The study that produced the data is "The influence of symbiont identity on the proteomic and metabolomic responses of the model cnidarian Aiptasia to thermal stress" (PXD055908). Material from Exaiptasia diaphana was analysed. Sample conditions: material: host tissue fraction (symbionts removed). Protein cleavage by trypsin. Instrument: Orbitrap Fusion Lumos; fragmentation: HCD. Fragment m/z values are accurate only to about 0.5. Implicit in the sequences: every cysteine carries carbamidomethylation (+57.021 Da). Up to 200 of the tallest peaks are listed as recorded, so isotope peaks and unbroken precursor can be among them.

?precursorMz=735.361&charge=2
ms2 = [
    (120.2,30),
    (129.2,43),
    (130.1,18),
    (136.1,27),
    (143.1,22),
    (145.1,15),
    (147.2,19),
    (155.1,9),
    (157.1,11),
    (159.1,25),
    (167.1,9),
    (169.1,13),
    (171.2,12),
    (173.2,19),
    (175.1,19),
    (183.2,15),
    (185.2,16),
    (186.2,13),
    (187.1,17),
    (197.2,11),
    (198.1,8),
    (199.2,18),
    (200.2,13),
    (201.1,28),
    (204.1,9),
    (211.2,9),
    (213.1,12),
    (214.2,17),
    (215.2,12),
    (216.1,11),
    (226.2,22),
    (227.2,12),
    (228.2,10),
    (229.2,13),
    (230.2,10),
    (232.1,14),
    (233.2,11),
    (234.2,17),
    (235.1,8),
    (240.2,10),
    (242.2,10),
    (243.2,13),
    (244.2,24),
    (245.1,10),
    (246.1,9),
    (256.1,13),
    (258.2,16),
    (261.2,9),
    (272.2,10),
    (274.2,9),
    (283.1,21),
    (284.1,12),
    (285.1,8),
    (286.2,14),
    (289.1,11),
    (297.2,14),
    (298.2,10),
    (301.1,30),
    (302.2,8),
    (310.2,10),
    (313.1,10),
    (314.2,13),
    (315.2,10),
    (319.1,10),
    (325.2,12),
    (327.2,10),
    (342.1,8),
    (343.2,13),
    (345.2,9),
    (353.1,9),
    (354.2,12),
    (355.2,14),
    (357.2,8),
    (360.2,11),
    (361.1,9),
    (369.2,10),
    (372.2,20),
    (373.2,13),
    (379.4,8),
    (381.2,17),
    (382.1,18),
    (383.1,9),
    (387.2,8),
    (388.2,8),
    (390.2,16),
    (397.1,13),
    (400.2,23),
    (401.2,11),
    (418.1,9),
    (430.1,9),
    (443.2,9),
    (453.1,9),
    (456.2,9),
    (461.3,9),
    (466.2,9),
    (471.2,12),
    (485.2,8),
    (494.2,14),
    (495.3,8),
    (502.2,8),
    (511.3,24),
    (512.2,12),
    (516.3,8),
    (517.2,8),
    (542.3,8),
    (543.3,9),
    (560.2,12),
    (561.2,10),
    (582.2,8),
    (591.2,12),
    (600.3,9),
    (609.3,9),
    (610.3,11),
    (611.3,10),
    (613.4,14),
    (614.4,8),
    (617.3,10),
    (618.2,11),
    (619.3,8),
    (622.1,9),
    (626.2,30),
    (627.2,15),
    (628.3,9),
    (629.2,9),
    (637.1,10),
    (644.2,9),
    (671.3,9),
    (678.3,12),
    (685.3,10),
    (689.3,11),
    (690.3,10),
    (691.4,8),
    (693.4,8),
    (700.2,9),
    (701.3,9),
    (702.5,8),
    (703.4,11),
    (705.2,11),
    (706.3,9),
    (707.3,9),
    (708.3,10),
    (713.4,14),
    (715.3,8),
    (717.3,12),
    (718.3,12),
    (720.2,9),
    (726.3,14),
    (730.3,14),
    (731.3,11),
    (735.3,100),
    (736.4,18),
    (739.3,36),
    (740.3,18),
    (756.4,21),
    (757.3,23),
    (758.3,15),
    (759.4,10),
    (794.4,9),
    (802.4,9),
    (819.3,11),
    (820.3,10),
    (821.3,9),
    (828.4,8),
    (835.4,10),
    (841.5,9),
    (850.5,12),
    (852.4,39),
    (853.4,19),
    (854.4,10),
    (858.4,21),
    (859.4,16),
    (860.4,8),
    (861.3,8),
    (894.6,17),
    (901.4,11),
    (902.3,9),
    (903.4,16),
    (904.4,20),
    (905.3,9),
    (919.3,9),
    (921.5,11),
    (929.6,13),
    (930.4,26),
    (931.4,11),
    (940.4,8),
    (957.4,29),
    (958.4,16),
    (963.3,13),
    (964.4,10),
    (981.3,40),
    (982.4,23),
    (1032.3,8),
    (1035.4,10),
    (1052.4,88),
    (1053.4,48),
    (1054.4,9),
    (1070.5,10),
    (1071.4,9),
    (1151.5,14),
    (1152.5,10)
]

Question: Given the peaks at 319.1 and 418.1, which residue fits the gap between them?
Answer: The peaks are 99.0 apart, matching valine (V) with residue mass 99.1.

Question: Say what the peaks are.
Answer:
136.1: imm Y
145.1: b2
301.1: b4-H2O
319.1: b4
397.1: y3
418.1: b5
511.3: y4
618.2: b7
626.2: y5
627.2: y5 isotope
726.3: precursor-H2O++
739.3: y6
740.3: y6 isotope
852.4: y7
853.4: y7 isotope
981.3: y8
982.4: y8 isotope
1052.4: y9
1053.4: y9 isotope
1151.5: y10
1152.5: y10 isotope

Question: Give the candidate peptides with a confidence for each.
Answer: SGSSVAELLDNYSK [near certain]

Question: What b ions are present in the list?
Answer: b2, b4, b5 and b7.

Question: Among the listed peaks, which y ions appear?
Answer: y3, y4, y5, y6, y7, y8, y9 and y10.

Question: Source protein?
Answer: ATP synthase subunit b (A0A913XGQ0), residues 104 to 117.

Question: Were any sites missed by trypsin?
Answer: No.